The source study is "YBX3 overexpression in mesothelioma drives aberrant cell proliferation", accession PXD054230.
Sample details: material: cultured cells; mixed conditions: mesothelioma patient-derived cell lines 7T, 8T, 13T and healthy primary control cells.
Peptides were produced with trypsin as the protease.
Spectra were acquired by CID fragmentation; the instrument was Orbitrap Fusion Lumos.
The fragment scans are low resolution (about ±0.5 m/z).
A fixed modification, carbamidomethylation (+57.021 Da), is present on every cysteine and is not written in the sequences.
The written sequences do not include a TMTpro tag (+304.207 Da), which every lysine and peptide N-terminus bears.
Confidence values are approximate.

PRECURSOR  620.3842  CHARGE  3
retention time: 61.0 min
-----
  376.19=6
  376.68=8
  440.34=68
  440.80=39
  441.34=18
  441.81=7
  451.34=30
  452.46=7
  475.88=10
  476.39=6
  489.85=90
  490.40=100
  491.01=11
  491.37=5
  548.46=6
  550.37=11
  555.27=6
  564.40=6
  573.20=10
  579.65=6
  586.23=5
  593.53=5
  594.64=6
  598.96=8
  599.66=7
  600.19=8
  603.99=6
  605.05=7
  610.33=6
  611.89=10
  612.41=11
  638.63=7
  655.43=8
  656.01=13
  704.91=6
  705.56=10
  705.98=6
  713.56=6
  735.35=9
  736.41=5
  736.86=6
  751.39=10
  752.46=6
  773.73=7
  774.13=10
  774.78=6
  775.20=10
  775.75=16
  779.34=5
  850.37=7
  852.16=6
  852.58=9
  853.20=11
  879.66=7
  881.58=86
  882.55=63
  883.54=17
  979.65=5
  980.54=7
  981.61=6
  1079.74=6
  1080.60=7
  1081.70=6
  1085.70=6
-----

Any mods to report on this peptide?
No, nothing to report.

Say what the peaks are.
451.34,y1 +K
550.37,y2 +V
881.58,y5 +PYA
980.54,y6 +V
751.39,b4
376.68,b4 2+
879.66,b5 +Q
440.34,b5 2+
489.85,b6 2+ +V
655.43,b9 2+ +PYA
704.91,b10 2+ +V
452.46,y1 isotope

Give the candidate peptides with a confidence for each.
VPLHQVPYAVK (prob. 95%)

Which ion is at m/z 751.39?
mz=751.39; ion=b4; description=the first 4 residues (VPLH), charge 1+